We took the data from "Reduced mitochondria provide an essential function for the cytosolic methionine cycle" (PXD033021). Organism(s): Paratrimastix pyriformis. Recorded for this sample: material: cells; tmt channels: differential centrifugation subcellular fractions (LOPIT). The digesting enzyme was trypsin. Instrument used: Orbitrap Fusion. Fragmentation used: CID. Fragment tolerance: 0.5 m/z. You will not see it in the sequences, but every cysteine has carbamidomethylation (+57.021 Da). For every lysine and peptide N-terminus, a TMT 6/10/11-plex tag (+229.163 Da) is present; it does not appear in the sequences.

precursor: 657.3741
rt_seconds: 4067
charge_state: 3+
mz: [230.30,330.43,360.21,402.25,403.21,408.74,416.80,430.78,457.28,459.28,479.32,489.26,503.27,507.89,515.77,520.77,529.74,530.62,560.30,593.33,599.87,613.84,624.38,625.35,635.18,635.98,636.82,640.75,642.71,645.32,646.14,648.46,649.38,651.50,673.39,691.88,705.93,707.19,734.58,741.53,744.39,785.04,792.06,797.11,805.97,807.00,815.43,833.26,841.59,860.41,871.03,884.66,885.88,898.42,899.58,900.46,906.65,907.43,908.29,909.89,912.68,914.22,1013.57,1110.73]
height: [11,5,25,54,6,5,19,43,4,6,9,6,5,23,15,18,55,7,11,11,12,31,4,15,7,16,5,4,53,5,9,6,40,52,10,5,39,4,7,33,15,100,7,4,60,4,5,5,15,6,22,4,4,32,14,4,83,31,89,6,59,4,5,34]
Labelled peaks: y3 = 360.21, y4 = 489.26, y5 = 560.30, y6 = 673.39, y7 = 744.39, y8 = 815.43, y9 = 912.68, y10 = 1013.57, y11 = 1110.73, y12++ = 734.58, y13++ = 785.04, b2 = 402.25, b3 = 503.27, b4 = 860.41, b4++ = 430.78, b5++ = 479.32, b6++ = 529.74, b8++ = 613.84, b9++ = 649.38, b10++ = 705.93, b11++ = 741.53, b12++ = 805.97, b13++ = 841.59, b14++ = 898.42, b12-H2O++ = 797.11, prec-H2O+++ = 651.50, b2 13C = 403.21
First choice: GDTKPTPAALAEANR, near certain, 99%
Modified residues: only the fixed ones
Elemental formula: C79[13C]8H146N22[15N]2O27
Monoisotopic mass: 1969.0998 Da
Precursor mass error: +0.3 ppm
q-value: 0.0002
Source protein: DNA polymerase delta subunit 3 (PAPYR_3046, A0ABQ8UPN7)
Residues: 84-98
Measured neutral mass: 1969.100 Da
Residues the ladder does not order: G1-D2